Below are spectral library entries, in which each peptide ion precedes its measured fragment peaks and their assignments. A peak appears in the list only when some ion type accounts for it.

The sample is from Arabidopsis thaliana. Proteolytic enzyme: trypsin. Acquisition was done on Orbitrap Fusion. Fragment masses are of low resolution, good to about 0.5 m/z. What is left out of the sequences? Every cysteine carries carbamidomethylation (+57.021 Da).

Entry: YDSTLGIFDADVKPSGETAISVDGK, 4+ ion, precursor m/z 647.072
129.09 35 y1-H2O+
136.09 28 imm(Y)
187.10 19 y2-NH3+
204.10 35 y2+
251.05 16 a2+
279.11 22 b2+
302.15 27 y3-NH3+
319.22 43 y3+
418.21 21 y4+
449.20 37 b4-H2O+ or b8++
505.27 100 y5+
506.27 29 y5+ isotope
601.35 25 y6-NH3+
618.37 56 y6+
637.29 15 b6+
645.05 30 y13++
671.34 15 y7-H2O+
689.44 21 y7+
694.51 16 y14++
722.42 13 a7+
732.39 23 b7-H2O+
750.40 13 b7+
787.59 24 y16++
844.88 20 y17++
918.68 24 y18++
1142.59 24 y12-H2O+
1143.52 16 y12-H2O+ isotope
1160.55 85 y12+
1161.54 57 y12+ isotope
Est. probability: 99%

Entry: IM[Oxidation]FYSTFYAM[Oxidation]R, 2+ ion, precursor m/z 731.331
261.18 97 b2+
408.23 24 b3+
556.35 26 y4+
804.34 29 y6+
805.42 15 y6+ isotope
891.43 77 y7+
892.41 22 y7+ isotope
1054.45 63 y8+
1055.60 29 y8+ isotope
1201.52 100 y9+
1202.65 63 y9+ isotope
Est. probability: 99%

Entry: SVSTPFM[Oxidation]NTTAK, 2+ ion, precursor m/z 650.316
159.06 96 a2+
187.18 47 b2+
218.20 12 y2+
274.16 8 b3+
357.11 24 b4-H2O+
463.32 100 y8++
513.78 12 y9++
681.33 20 y6+
828.44 28 y7+
829.48 16 y7+ isotope
852.43 8 a8+
908.51 8 y8-NH3+
925.45 96 y8+
926.52 50 y8+ isotope
1026.55 14 y9+
1027.47 8 y9+ isotope
1113.53 59 y10+
1114.59 25 y10+ isotope
Est. probability: 99%

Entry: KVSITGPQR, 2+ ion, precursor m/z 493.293
175.05 4 y1+
211.16 3 b2-NH3+
228.15 3 b2+
315.17 2 b3+
383.15 3 y3-NH3+
440.15 2 y4-NH3+
457.31 7 y4+
529.38 2 b5+
558.32 18 y5+
559.38 9 y5+ isotope
671.39 8 y6+
741.47 3 y7-NH3+
758.41 100 y7+
759.41 38 y7+ isotope
857.48 32 y8+
858.52 16 y8+ isotope
Est. probability: 99%